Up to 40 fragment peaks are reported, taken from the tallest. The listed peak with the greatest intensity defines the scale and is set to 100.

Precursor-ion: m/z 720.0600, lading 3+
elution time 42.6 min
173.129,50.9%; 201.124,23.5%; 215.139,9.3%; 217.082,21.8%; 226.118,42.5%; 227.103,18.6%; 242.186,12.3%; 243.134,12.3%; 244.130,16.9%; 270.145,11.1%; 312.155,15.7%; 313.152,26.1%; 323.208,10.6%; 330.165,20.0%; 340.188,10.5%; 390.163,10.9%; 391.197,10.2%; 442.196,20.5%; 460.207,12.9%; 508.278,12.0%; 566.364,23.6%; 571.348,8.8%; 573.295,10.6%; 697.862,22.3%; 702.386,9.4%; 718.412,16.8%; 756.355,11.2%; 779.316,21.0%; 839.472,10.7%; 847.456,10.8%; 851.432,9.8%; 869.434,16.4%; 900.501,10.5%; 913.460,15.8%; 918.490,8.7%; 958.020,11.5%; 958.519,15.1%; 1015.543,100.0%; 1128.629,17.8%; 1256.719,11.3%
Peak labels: 718.412 = y6, 847.456 = y7 +E, 918.490 = y8 +A, 1015.543 = y9 +P, 508.278 = y9 2+, 1128.629 = y10 +L, 1256.719 = y11 +K, 958.020 = y17 2+, 244.130 = b2 +[+43.0058]-SL, 460.207 = b4 +SE, 573.295 = b5 +L, 242.186 = y2-H2O, 226.118 = b2-H2O, 313.152 = b3-H2O, 442.196 = b4-H2O, 173.129 = internal LS-CO, 201.124 = internal LS, 215.139 = internal EL-CO, 217.082 = internal SE, 243.134 = internal EL, 312.155 = internal LSE-H2O, 330.165 = internal LSE, 958.519 = y17 2+ 13C
First choice: [+43.0058]-SLSELESLKLPAESNEKIK
Posterior probability: 99%
Elemental formula: C93H160N24O34 | Cleavages seen: 9 of 18 | Protein: Oxysterol-binding protein 1 (OSBP, P22059) | Position in protein: 238-256 | Organism: Homo sapiens | Precursor neutral mass: 2157.158 Da

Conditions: In terms of species, the sample is from Homo sapiens. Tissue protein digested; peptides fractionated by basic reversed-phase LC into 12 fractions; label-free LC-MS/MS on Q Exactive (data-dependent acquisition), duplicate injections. Recorded for this sample: material: lung tissue; clinical group: lung squamous cell carcinoma tumor; method: label-free LC-MS/MS, Q Exactive, basic reversed-phase fractionation; fraction: bRPLC fraction 07. Protein cleavage by trypsin. Dissociation method: HCD.